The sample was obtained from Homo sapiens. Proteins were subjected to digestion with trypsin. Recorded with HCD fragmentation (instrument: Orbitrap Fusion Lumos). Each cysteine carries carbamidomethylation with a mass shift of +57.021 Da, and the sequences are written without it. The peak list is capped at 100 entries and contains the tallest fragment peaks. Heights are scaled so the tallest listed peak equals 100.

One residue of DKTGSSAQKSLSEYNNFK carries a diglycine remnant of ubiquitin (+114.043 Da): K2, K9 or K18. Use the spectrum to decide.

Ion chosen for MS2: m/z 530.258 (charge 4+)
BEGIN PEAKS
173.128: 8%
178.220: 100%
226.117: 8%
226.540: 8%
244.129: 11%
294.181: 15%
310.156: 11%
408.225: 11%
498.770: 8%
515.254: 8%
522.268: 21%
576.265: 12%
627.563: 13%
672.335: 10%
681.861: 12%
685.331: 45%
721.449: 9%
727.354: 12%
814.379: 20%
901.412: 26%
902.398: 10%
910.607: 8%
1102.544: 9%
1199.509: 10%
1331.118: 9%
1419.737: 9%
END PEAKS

Modified at K9: DKTGSSAQK[+114.0429]SLSEYNNFK. The ion evidence from b2 at 244.129, b6 at 576.265 and y10²⁺ at 672.335 matches a modified K9 and not a modification on K2. Localization to K9 is in line with y5 at 685.331, y6 at 814.379 and y7 at 901.412; localization to K18 is not.

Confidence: 0.99
Fragment matches: 294.181 is y2 | 408.225 is y3 | 522.268 is y4 | 685.331 is y5 | 814.379 is y6 | 901.412 is y7 | 672.335 is y10²⁺ | 244.129 is b2 | 576.265 is b6 | 727.354 is y11-H2O²⁺ | 226.117 is b2-H2O